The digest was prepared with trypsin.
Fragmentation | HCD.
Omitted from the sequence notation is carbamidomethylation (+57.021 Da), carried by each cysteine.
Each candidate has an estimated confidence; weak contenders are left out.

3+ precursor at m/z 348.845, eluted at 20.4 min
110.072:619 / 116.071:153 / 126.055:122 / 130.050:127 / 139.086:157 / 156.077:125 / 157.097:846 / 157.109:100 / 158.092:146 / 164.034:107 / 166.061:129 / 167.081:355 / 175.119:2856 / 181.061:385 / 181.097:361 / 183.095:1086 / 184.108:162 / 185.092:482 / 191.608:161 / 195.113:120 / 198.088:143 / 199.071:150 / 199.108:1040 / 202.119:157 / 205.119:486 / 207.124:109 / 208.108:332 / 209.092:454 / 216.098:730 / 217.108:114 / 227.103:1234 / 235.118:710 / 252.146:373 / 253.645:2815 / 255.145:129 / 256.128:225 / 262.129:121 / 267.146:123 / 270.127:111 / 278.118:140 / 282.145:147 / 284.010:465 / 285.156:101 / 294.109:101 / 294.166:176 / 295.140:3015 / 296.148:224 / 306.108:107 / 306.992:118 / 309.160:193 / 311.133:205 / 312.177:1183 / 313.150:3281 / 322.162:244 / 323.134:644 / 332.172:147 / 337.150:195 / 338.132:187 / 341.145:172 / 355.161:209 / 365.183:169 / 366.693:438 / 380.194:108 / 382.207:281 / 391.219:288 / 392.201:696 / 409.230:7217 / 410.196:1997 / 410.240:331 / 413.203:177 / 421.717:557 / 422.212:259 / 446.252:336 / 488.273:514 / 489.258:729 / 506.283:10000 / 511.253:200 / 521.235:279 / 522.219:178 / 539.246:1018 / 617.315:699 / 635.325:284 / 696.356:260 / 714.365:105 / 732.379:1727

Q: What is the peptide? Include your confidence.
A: PSQPEPPHR
Conf.: firm
Other candidates: none

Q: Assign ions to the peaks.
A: imm. H at 110.072; a2 at 157.097; y1-H2O at 157.109; y1-NH3 at 158.092; b2-H2O at 167.081; y1 at 175.119; b2 at 185.092; internal PP at 195.113; internal SQ-H2O at 198.088; internal PE-CO at 199.108; y3++ at 205.119; internal PH-CO at 207.124; internal PE-H2O at 209.092; internal SQ at 216.098; internal PE at 227.103; internal PH at 235.118; y4++ at 253.645; a3 at 285.156; y2-H2O at 294.166; b3-H2O at 295.140; y5-H2O++ at 309.160; y2 at 312.177; b3 at 313.150; internal PPH at 332.172; internal QPE-H2O at 337.150; internal QPE at 355.161; y6++ at 366.693; y3-H2O at 391.219; y3-NH3 at 392.201; y3 at 409.230; y7-H2O++ at 421.717; y7-NH3++ at 422.212; y4-H2O at 488.273; y4-NH3 at 489.258; y4 at 506.283; a5 at 511.253; b5-H2O at 521.235; b5-NH3 at 522.219; b5 at 539.246; y5-H2O at 617.315; y5 at 635.325; y6-H2O at 714.365; y6 at 732.379

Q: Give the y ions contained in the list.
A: y1, y2, y3, y4, y5 and y6.

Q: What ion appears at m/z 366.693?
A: m/z 366.693 is due to y6++, that is, the last 6 residues (PEPPHR), charge 2+.